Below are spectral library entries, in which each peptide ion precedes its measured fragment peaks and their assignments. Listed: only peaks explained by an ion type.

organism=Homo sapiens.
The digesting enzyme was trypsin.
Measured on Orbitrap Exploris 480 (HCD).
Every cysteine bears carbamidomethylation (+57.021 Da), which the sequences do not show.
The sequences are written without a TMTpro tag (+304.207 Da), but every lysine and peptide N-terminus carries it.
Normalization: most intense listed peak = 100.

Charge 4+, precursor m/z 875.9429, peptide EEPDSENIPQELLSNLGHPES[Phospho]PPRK
110.071|15.03 immonium H
198.124|5.98 int PQ-CO
199.071|8.70 int SE-H2O
213.087|7.42 int PD
217.082|6.73 int SE
226.119|31.93 int PQ
305.214|9.00 tag ion
355.161|42.16 int PQE
401.267|26.10 y(4)++
434.257|13.95 b(1)
451.320|44.36 y(1)
468.245|22.50 int IPQE
543.205|6.49 int PDSEN
548.826|23.00 y(7)-H3PO4++
563.300|66.65 b(2)
581.331|6.50 int PQELL
597.814|8.03 y(7)++
617.355|7.30 y(8)-H3PO4++
645.866|16.65 y(9)-H3PO4++
694.854|8.60 y(9)++
702.408|7.65 y(10)-H3PO4++
759.430|8.03 y(11)-H3PO4++
775.379|46.95 b(4)
801.527|55.81 y(4)
802.945|25.10 y(12)-H3PO4++
844.401|16.59 b(5)-H2O
851.932|10.19 y(12)++
859.488|18.08 y(13)-H3PO4++
862.412|22.79 b(5)
908.475|6.10 y(13)++
916.029|11.24 y(14)-H3PO4++
980.552|10.75 y(15)-H3PO4++
991.454|39.60 b(6)
1077.500|10.48 a(7)
1093.107|35.08 y(17)-H3PO4++
1096.644|39.31 y(7)-H3PO4
1105.497|100.00 b(7)
1142.095|7.15 y(17)++
1190.586|16.19 a(8)
1194.623|7.62 y(7)
1218.582|52.10 b(8)
1290.726|6.70 y(9)-H3PO4
Confidence: firm, 99%

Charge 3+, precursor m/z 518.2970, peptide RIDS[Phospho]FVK
120.081|41.36 immonium F
231.161|20.83 b(1)++
305.214|16.60 tag ion
345.217|94.44 b(3)++
379.727|68.02 b(4)-H3PO4++
451.320|96.17 y(1)
453.262|23.48 b(5)-H3PO4++
461.312|10.21 b(1)
485.637|100.00 p-H3PO4+++
502.797|9.42 b(6)-H3PO4++
550.388|38.49 y(2)
557.372|11.66 b(2)-NH3
672.397|12.29 b(3)-NH3
689.427|25.82 b(3)
697.457|20.73 y(3)
766.479|22.57 y(4)-H3PO4
905.520|9.41 b(5)-H3PO4
994.597|10.49 y(6)-H3PO4
1004.584|11.17 b(6)-H3PO4
Confidence: firm, 99%

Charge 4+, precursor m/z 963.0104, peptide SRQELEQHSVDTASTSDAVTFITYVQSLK
110.071|8.29 immonium H
120.081|28.56 immonium F
136.076|21.30 immonium Y
221.129|10.03 int TF-CO
237.123|7.60 int TY-CO
249.124|7.57 int TF
265.118|7.20 int TY
451.320|90.77 y(1)
564.405|41.02 y(2)
595.973|11.04 b(13)+++
651.437|64.79 y(3)
656.850|16.71 b(8)++
700.367|13.60 b(9)++
726.020|62.55 b(17)+++
726.354|100.00 b(17)+++ M+1
749.699|39.87 b(18)+++
749.904|13.65 b(10)++
750.033|64.26 b(18)+++ M+1
761.482|9.87 y(4)-H2O
762.471|19.85 y(4)-NH3
779.495|49.73 y(4)
782.722|7.39 b(19)+++
783.056|11.94 b(19)+++ M+1
807.414|28.49 b(11)++
816.409|9.39 b(20)+++
816.739|16.82 b(20)+++ M+1
848.934|7.67 b(12)-H2O++
857.938|9.93 b(12)++
878.564|28.83 y(5)
884.952|8.17 b(13)-NH3++
893.456|20.85 b(13)++
927.966|10.08 b(14)-H2O++
936.973|10.80 b(14)++
1041.628|13.02 y(6)
1047.576|7.80 b(6)
1080.022|9.30 b(17)-NH3++
1088.527|39.04 b(17)++
1089.028|58.25 b(17)++ M+1
1115.538|8.38 b(18)-NH3++
1124.046|30.91 b(18)++
1124.546|52.73 b(18)++ M+1
1142.674|16.50 y(7)
1173.580|17.74 b(19)++
1174.080|29.22 b(19)++ M+1
1175.634|7.81 b(7)
1215.099|17.77 b(20)-H2O++
1215.599|36.57 b(20)-NH3++
1396.201|9.27 b(23)-NH3++
Confidence: firm, 99%